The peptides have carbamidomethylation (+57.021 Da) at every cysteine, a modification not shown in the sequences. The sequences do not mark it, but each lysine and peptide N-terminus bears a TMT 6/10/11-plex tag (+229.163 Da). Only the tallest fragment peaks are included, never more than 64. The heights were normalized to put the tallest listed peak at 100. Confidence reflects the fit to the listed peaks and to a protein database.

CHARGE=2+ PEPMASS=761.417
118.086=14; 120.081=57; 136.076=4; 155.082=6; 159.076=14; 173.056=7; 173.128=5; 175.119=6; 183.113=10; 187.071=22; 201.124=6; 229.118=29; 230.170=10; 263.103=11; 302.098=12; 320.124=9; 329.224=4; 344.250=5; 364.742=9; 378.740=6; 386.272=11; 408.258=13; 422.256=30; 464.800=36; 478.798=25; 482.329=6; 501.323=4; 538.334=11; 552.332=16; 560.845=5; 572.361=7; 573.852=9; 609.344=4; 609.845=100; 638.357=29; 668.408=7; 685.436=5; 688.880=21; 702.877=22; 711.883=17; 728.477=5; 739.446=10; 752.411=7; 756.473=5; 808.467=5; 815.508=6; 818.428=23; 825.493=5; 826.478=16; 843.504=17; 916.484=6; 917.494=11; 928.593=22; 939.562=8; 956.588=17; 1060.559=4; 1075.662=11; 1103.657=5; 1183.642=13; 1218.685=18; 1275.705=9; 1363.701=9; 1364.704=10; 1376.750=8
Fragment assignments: 118.086 [y1 +V] | 386.272 [b1 +R] | 685.436 [b3 +LW] | 756.473 [b4 +A] | 843.504 [b5 +S] | 422.256 [b5^2] | 956.588 [b6 +L] | 478.798 [b6^2] | 1103.657 [b7 +F] | 552.332 [b7^2] | 1218.685 [b8 +D] | 609.845 [b8^2] | 1275.705 [b9 +G] | 638.357 [b9^2] | 702.877 [b10^2 +E] | 229.118 [y2-H2O] | 482.329 [b2-NH3] | 668.408 [b3-NH3] | 739.446 [b4-NH3] | 825.493 [b5-H2O] | 826.478 [b5-NH3] | 939.562 [b6-NH3] | 728.477 [a4] | 815.508 [a5] | 928.593 [a6] | 1075.662 [a7] | 752.411 [parent-H2O^2] | 159.076 [internal AS] | 173.056 [internal DG] | 173.128 [internal SL-CO] | 183.113 [internal SL-H2O] | 187.071 [internal GE] | 201.124 [internal SL] | 263.103 [internal FD] | 302.098 [internal DGE] | 320.124 [internal FDG] | 120.081 [imm(F)] | 230.170 [cleaved tag]
Putative peptide: RLWASLFDGEV
Certainty: very high
PTMs: only the fixed ones
Intensity explained: 70%
Cleavages seen: 9 of 10
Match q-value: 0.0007
From protein: DUF3038 domain-containing protein (Synpcc7942_2455, Q31KD4)
Species: Synechococcus elongatus
Observed mass: 1520.819 Da
Another precursor seems to contribute: TVAAMDVLAPGIGEIIGGSQR (3+, m/z 762.09): 175.119 [y1] | 501.323 [b3] | 572.361 [b4] | 818.428 [b6] | 916.484 [y9] | 917.494 [b7] | 1183.642 [y12]

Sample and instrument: Organism: Synechococcus elongatus PCC 7942 = FACHB-805. Recorded for this sample: strain: PCC 7942; time: dawn; extract: soluble supernatant fraction. The digesting enzyme was trypsin. For these measurements the instrument was Orbitrap Fusion Lumos and fragmentation was done by HCD.